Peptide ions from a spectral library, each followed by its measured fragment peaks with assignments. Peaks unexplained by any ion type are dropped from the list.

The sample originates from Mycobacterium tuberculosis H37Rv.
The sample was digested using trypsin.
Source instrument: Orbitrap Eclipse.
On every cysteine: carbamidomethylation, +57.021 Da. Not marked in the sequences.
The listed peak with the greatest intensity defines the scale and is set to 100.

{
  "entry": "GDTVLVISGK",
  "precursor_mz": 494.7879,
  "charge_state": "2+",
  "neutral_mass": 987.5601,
  "mass_to_charge": [129.102, 130.086, 147.113, 204.134, 256.093, 274.104, 291.167, 355.162, 404.251, 503.320, 616.405, 715.474, 816.523],
  "RelativeIntensity": [43, 58, 100, 12, 16, 17, 43, 10, 31, 33, 78, 18, 8],
  "ann": ["y1-H2O+", "y1-NH3+", "y1+", "y2+", "b3-H2O+", "b3+", "y3+", "b4-H2O+", "y4+", "y5+", "y6+", "y7+", "y8+"]
}
Assignment confidence: 0.99